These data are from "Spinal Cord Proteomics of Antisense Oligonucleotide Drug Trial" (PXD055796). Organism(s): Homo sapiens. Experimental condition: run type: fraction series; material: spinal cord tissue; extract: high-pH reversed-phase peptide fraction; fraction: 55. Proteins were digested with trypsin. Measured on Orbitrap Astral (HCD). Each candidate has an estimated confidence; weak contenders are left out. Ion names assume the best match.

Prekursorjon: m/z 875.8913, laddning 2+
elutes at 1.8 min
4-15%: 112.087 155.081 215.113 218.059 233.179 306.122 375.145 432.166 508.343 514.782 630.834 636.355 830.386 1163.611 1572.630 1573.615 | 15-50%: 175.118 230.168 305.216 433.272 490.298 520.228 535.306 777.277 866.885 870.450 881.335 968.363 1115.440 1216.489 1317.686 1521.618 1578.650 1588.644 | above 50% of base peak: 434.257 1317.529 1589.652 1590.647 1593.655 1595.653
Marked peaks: 175.118 is y1 | 520.228 is y5 | 881.335 is y8 | 968.363 is y9 | 1115.440 is y10 | 1216.489 is y11 | 1317.529 is y12 | 434.257 is b1 | 535.306 is b2 | 636.355 is b3 | 870.450 is b5 | 215.113 is y2-NH3 | 375.145 is y3-NH3 | 432.166 is y4-NH3 | 777.277 is y7-NH3 | 866.885 is precursor-H2O++ | 112.087 is Imm-R-NH3 | 305.216 is intact tag
Rank 1: (tmtpro)-ETTFSSNC(cam)AGC(cam)GR
Conf.: 0.99
Could also be: none
Calculated mass: 1749.7735 Da | Error: -3.1 ppm | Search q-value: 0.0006 | Source protein: Actin-binding LIM protein 1 (ABLIM1, O14639) | Organism: Homo sapiens | Precursor neutral mass: 1749.768 Da